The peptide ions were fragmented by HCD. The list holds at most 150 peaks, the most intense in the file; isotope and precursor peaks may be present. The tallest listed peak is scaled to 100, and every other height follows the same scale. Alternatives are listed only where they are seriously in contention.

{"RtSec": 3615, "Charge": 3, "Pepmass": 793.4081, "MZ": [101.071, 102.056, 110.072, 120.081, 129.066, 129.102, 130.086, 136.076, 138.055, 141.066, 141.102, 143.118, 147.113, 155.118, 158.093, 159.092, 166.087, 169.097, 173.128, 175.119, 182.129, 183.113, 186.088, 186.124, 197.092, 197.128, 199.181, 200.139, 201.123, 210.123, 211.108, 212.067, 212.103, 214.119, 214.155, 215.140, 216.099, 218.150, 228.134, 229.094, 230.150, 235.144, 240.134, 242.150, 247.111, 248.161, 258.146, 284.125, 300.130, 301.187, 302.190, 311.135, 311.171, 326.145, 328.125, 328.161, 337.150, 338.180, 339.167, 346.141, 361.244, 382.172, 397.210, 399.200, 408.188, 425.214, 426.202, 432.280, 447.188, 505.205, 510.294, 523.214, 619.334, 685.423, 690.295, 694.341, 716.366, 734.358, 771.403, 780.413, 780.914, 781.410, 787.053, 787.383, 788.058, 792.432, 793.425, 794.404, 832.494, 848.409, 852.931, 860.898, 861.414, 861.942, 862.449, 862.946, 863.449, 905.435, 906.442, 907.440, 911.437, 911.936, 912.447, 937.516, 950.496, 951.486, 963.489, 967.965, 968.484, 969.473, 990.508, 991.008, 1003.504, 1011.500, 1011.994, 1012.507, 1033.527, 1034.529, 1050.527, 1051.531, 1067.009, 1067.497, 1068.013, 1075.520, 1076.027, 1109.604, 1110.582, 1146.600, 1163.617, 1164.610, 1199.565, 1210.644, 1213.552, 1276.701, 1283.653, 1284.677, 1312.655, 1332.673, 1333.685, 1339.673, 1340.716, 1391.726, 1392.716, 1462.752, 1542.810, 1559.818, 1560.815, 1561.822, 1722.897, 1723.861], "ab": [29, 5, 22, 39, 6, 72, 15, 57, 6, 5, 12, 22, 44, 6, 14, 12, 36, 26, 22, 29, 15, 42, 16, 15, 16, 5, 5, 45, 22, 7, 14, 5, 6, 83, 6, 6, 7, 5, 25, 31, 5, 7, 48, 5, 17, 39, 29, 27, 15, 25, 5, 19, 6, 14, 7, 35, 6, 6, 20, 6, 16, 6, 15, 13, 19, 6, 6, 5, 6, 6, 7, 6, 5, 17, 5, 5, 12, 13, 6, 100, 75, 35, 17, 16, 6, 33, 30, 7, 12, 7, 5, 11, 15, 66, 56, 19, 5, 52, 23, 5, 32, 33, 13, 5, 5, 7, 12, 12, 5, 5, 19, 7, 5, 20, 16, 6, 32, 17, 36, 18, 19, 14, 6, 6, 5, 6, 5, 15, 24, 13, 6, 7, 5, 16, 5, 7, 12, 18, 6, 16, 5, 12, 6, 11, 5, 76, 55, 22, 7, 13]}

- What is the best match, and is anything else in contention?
  VNNAGTVYPADLLSTKDEEITK - 99%

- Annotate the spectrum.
  147.11,y1+
248.16,y2+
361.24,y3+
619.33,y5+
734.36,y6+
963.49,y8+
1050.53,y9+
1163.62,y10+
1276.70,y11+
1391.73,y12+
1462.75,y13+
1559.82,y14+
780.41,y14++
1722.90,y15+
861.94,y15++
990.51,y18++
214.12,b2+
328.16,b3+
399.20,b4+
129.10,y1-H2O+
130.09,y1-NH3+
230.15,y2-H2O+
1146.60,y10-NH3+
771.40,y14-H2O++
852.93,y15-H2O++
197.09,b2-NH3+
311.14,b3-NH3+
382.17,b4-NH3+
969.47,b10-H2O+
186.12,a2+
240.13,internal GTV-H2O
258.15,internal GTV
284.13,internal PAD
300.13,internal NNA
397.21,internal PADL
447.19,internal YPAD
510.29,internal PADLL
102.06,imm E
136.08,imm Y
780.91,y14++ iso1
781.41,y14++ iso2
862.45,y15++ iso1
862.95,y15++ iso2
863.45,y15++ iso3
991.01,y18++ iso1
1051.53,y9+ iso1
1164.61,y10+ iso1
1560.82,y14+ iso1
1561.82,y14+ iso2

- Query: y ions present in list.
  y1, y2, y3, y5, y6, y8, y9, y10, y11, y12, y13, y14, y15 and y18.

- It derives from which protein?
  17-beta-hydroxysteroid dehydrogenase 13 (HSD17B13, Q7Z5P4), residues 118 to 139.